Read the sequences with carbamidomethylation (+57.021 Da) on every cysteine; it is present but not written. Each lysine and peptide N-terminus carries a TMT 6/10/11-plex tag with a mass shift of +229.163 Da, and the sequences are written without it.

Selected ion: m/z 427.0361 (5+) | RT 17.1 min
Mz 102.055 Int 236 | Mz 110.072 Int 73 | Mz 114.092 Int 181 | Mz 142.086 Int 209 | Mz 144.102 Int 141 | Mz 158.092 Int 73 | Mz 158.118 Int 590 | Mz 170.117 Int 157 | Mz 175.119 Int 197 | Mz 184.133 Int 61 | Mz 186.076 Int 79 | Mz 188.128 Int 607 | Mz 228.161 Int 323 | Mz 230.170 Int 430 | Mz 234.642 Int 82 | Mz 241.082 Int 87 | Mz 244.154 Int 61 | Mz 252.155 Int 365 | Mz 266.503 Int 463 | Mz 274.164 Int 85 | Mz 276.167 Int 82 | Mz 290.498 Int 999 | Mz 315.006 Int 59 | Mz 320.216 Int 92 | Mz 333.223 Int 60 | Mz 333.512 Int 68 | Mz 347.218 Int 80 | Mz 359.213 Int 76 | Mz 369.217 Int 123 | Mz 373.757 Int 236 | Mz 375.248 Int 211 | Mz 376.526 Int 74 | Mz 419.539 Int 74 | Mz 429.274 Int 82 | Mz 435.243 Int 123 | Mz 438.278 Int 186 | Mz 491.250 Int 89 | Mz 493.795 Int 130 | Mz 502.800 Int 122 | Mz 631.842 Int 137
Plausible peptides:
- RPRDDEEEELKTR (almost certain, 99%)
Mods: only the fixed ones | Elemental formula: C83[13C]8H153N25[15N]2O31 | Calculated monoisotopic mass: 2130.1435 Da | Precursor mass error: +0.3 ppm | Backbone bonds with an ion: 9 of 12 | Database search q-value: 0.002 | Stretches of unproven order: R1-R3, L10-K11
Assigned peaks: {"y1": 175.119, "y2": 276.167, "y4 2+": 373.757, "y5 2+": 438.278, "y6 2+": 502.800, "y8 2+": 631.842, "b3 2+": 320.216, "b4 3+": 252.155, "b5 2+": 435.243, "b5 3+": 290.498, "b6 3+": 333.512, "b7 3+": 376.526, "b8 3+": 419.539, "y1-NH3": 158.092, "y5-H2O 2+": 429.274, "y6-H2O 2+": 493.795, "b4-NH3 2+": 369.217, "b6-NH3 2+": 491.250, "E immonium": 102.055, "cleaved tag": 230.170}

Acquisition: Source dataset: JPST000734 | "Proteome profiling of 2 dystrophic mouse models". Material from Mus musculus was analysed. Recorded for this sample: strain: C57BL/6 background; material: tibialis anterior muscle; health: mixed: healthy and Duchenne muscular dystrophy models; multiplexed genotypes: wild type, mdx, mdx52 (3 mice each); fraction: IEF fraction 71. Cleavage enzyme: trypsin. Which instrument and fragmentation? Q Exactive and HCD.